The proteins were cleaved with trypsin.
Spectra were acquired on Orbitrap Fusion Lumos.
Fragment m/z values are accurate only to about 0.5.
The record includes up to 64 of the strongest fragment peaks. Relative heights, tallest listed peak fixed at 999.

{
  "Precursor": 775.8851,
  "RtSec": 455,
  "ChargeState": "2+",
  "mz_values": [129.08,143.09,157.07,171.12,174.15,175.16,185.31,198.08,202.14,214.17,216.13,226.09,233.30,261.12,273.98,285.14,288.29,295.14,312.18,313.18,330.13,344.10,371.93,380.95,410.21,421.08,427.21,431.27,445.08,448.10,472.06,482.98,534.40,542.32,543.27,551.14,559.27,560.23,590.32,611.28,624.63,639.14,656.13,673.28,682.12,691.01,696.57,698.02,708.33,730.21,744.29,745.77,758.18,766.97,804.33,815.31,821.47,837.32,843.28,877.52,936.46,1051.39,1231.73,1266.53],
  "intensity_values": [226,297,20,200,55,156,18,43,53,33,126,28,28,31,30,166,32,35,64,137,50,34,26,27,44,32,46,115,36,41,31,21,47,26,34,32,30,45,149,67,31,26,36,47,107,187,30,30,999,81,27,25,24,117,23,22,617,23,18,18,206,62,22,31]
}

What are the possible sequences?
AVNSKDDLPYC(+57.02)LR (confidence 99%)

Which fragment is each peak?
a2 at 143.09; y1-H2O at 157.07; b2 at 171.12; y1 at 175.16; b3 at 285.14; y2 at 288.29; a4 at 344.10; y3-NH3 at 431.27; y3 at 448.10; y9(2+) at 590.32; y4 at 611.28; y11(2+) at 691.01; y5 at 708.33; b7 at 730.21; precursor-H2O(2+) at 766.97; y6-NH3 at 804.33; y6 at 821.47; b8 at 843.28; y7 at 936.46; y8 at 1051.39; y10 at 1266.53

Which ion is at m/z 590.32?
That peak, m/z 590.32, is y9(2+): the last 9 residues (KDDLPYCLR), charge 2+.